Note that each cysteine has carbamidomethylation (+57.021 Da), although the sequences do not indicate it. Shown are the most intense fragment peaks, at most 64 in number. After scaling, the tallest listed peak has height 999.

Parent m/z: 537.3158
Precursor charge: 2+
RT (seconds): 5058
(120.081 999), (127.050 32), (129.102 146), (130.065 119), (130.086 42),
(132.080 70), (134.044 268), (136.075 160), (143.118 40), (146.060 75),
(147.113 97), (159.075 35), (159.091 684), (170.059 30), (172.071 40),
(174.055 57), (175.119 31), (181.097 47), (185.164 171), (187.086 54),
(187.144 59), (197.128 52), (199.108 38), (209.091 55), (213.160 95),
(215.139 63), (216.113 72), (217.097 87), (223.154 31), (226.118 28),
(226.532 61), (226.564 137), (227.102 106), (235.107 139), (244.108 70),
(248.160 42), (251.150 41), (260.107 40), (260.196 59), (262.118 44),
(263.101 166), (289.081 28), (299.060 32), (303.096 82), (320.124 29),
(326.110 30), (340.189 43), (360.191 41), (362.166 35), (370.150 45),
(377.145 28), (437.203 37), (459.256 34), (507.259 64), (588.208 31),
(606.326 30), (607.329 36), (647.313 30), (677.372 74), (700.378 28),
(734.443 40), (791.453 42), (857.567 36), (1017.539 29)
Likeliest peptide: EPIDVFLIK
Confidence: good, 90%
Formula: C52H84N10O14
Calculated mass: 1072.6168 Da
Matched intensity: 30%
Backbone bonds with an ion: 4 of 8
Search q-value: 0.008
Taxon: Fervidobacterium pennivorans
Assignments: 120.081 (F immonium) | 129.102 (y1-H2O) | 227.102 (b2) | 147.113 (y1) | 260.196 (y2) | 209.091 (b2-H2O) | 340.189 (b3) | 130.086 (y1-NH3) | 734.443 (y6) | 199.108 (a2) | 437.203 (b4-H2O)

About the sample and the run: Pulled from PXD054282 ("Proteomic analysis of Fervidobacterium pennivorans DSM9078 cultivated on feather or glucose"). The sample under study is from Fervidobacterium pennivorans DSM 9078. Recorded for this sample: strain: DSM 9078; genome: CP003260. Protein cleavage by trypsin. MS/MS acquired on Orbitrap Exploris 480.